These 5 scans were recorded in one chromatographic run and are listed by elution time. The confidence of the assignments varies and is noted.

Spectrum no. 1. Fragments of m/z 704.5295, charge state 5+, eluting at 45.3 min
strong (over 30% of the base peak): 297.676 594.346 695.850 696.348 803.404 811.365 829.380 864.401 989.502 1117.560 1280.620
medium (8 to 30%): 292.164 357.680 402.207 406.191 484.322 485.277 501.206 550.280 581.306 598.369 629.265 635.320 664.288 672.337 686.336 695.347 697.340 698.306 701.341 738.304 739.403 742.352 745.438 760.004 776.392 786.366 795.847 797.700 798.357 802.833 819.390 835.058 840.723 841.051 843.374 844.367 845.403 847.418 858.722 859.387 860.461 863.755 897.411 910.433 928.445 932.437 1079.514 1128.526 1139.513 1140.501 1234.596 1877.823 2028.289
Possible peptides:
1) AYHEQLSVAEITNACFEPANQMVKC(diox)DPRHGK (very low, 35%)
Identified fragments: y5^2 = 297.676, b7-H2O^2 = 406.191, b4 = 501.206, y5 = 594.346, b5 = 629.265, b6 = 742.352, y20^3 = 760.004, y21^3 = 797.700, y14-NH3^2 = 798.357, b7-H2O = 811.365, b7 = 829.380, y22^3 = 840.723, y22^3 iso1 = 841.051, y7 = 844.367, y23^3 = 864.401, y24^3 = 897.411, b8-H2O = 910.433, b8 = 928.445, b10 = 1128.526, y20^2 = 1139.513

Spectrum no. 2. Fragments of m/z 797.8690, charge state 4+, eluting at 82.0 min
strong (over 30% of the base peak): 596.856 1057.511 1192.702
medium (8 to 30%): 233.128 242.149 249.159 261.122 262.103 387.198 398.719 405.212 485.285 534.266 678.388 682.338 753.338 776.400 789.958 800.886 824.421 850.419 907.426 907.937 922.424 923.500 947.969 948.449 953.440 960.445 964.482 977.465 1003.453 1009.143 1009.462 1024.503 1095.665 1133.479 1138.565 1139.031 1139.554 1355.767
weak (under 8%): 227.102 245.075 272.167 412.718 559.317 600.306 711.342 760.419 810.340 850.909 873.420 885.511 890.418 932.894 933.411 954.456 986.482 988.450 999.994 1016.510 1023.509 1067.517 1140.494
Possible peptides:
1) YPIEHGIITNWDDMEKIWHHTFYNE (fairly high, 90%)
Calculated mass: 3187.4498 Da
Termini: one end was not made by the enzyme
Stretches of unproven order: I3-I8, T9-W11, D12-I17, W18-H19, H20-Y23, N24-E25
Identified fragments: a2 = 233.128, y2-NH3 = 245.075, b2 = 261.122, y2 = 262.103, b12-H2O^2 = 711.342, y6 = 810.340, b8 = 923.500, y14^2 = 932.894, y24^3 = 1009.143, y8 = 1133.479

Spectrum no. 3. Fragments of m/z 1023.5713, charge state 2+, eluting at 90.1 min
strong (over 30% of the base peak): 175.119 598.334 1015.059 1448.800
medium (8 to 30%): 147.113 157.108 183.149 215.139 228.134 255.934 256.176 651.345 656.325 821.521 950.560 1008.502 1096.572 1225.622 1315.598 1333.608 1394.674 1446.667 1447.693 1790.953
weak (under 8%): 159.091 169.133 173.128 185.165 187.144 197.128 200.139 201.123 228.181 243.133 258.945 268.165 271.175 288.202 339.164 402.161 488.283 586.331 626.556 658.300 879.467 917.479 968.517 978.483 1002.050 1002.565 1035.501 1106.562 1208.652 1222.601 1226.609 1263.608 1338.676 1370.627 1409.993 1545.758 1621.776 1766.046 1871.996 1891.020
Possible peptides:
1) RVPLLLEEQGVVDYFLR (fairly high, 90%)
Calculated mass: 2045.1310 Da
From protein: CTP synthase 1 (CTPS1, P17812)
Protein's organism: Homo sapiens
Termini: one end was not made by the enzyme
Stretches of unproven order: R1-V2, P3-E7, G10-D13, Y14-F15
Identified fragments: y1-H2O = 157.108, int VP-CO = 169.133, y1 = 175.119, int VP = 197.128, int LE-CO = 215.139, a2 = 228.181, int LE = 243.133, b2 = 256.176, y2-NH3 = 271.175, y2 = 288.202, y4 = 598.334, b7 = 821.521, b8 = 950.560, y8 = 968.517, precursor-NH3^2 = 1015.059, y9 = 1096.572, y10 = 1225.622, b13 = 1448.800, y15 = 1790.953, b16 = 1871.996

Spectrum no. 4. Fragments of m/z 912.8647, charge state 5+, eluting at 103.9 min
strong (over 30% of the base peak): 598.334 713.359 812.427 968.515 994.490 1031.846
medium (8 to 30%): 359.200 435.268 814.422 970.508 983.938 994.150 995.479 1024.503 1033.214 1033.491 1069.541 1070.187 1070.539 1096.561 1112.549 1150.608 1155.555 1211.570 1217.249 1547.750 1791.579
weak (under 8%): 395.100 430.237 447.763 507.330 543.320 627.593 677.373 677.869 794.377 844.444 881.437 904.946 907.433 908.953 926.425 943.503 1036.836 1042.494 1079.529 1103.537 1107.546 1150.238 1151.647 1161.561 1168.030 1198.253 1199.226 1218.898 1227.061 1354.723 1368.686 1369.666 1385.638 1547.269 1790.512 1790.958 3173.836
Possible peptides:
1) ISM(ox)FCHVEPEQVICVHD(-h2o)VSSIYRVPLLLEEQGVVDYFLR (very low, 5%)
2) ISM(ox)FCHVE(-h2o)PEQVICVHDVSSIYRVPLLLEEQGVVDYFLR (very low, 5%)
3) ISM(ox)FCHVEPE(-h2o)QVICVHDVSSIYRVPLLLEEQGVVDYFLR (very low, 5%)
4) IS(-h2o)M(ox)FCHVEPEQVICVHDVSSIYRVPLLLEEQGVVDYFLR (very low, 5%)
Identified fragments (best match): y3 = 435.268, y4 = 598.334, y5 = 713.359, y6 = 812.427, y8 = 968.515, b26^3 = 994.150, b26^3 iso1 = 994.490, b27^3 = 1031.846, b28^3 = 1069.541, y9 = 1096.561, b29^3 = 1112.549, b30^3 = 1155.555, b21-NH3^2 = 1168.030, b31^3 = 1198.253, b32^3 = 1217.249, b27^2 = 1547.269, y15 = 1790.958

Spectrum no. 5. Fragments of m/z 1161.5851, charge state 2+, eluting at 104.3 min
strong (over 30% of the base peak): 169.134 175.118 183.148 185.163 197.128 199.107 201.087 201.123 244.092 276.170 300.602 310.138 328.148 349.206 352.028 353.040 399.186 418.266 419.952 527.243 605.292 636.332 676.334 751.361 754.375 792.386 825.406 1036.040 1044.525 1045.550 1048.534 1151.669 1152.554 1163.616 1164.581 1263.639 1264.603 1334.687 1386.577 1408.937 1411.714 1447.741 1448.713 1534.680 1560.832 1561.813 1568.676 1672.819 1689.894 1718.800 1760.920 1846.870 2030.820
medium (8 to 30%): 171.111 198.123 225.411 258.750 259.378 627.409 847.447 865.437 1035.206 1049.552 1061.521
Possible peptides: not identified

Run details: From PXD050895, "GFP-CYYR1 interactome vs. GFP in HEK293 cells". The origin of the sample is Homo sapiens. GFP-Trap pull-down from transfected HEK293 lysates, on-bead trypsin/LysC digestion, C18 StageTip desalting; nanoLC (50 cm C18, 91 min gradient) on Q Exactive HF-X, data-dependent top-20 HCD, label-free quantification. Recorded for this sample: strain: HEK293; material: cell lysate; extract: GFP-Trap affinity pull-down. The peptides result from digestion with trypsin. Setup: Q Exactive HF-X, HCD.